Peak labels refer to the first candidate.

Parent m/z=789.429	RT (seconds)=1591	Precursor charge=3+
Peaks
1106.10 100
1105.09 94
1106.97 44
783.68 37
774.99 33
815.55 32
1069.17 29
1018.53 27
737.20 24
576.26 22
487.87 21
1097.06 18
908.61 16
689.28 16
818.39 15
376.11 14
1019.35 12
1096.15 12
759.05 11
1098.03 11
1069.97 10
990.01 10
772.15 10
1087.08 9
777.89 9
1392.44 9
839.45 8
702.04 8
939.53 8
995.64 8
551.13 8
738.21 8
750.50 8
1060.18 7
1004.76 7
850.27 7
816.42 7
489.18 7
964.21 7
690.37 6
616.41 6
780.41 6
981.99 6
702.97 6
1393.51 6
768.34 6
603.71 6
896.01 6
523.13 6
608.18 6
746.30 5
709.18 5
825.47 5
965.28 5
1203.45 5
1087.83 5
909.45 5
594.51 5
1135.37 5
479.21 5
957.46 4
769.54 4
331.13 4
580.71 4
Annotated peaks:
y1+ +K[+229.1629]: 376.11
y2+ +L: 489.18
y3+ +S: 576.26
y4+ +I: 689.28
y5+ +E: 818.39
y6++ +R: 487.87
y8++ +GE: 580.71
y9++ +A: 616.41
y12++ +NGN: 759.05
y13++ +L: 815.55
y15++ +GE: 908.61
y16++ +Y: 990.01
y17++ +G: 1018.53
b1+ +[+229.1629]-T: 331.13
b3+ +GY: 551.13
b4+ +G: 608.18
b5+ +E: 737.20
b6+ +L: 850.27
b7+ +N: 964.21
b9+ +GN: 1135.37
b10++ +A: 603.71
b12+ +GE: 1392.44
b13++ +R: 774.99
b14++ +E: 839.45
b15++ +I: 896.01
b16++ +S: 939.53
y6-NH3+: 957.46
a3+: 523.13
precursor-H2O+++: 783.68
y4+ isotope: 690.37
b5+ isotope: 738.21
b7+ isotope: 965.28
b12+ isotope: 1393.51
Match: [+229.1629]-TGYGELNGNAGEREISLK[+229.1629] (confidence 0.99)
Modified residues: a TMT 6/10/11-plex tag on the N-terminus and a TMT 6/10/11-plex tag on K18
Share of listed intensity explained: 46%
Bonds covered: 15 of 17
From protein: FMR1-interacting protein NUFIP2 (NUFIP2, Q7Z417)
Residues: 92-109
Species: Homo sapiens
Measured neutral mass: 2365.265 Da

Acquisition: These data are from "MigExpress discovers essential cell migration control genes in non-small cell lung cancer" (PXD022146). Organism of origin: Homo sapiens. The sample: material: cultured cells (cell lysate); medium: RPMI with 10% FBS. Protein cleavage by trypsin. Instrument = Orbitrap Fusion Lumos; fragmentation = CID. Fragment tolerance: 0.5 m/z.